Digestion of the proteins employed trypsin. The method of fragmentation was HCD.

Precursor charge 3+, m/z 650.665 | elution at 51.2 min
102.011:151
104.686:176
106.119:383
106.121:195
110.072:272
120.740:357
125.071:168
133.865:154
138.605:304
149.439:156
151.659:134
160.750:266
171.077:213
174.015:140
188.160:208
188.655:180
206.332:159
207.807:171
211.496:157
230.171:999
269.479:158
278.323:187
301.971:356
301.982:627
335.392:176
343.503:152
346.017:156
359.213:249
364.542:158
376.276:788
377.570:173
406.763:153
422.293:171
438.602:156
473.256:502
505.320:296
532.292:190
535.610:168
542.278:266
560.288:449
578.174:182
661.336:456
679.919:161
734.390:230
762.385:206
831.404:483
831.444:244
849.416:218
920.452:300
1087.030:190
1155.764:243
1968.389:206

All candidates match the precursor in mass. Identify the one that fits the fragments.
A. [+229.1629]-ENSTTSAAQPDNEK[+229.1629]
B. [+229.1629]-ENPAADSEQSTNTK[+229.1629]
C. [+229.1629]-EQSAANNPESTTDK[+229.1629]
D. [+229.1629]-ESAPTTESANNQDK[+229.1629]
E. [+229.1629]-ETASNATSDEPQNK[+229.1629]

Which one? A, [+229.1629]-ENSTTSAAQPDNEK[+229.1629]. Matched ions (b and y): 11 for A, 3 for B, 2 for C, 2 for D and 2 for E.

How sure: 99%
Marked peaks: {"whole tag": 230.171, "b1": 359.213, "y1": 376.276, "b2": 473.256, "y2": 505.320, "a3": 532.292, "b3-18": 542.278, "b3": 560.288, "b4": 661.336, "y4": 734.390, "b5": 762.385, "b6-18": 831.404, "y5": 831.444, "b6": 849.416, "b7": 920.452}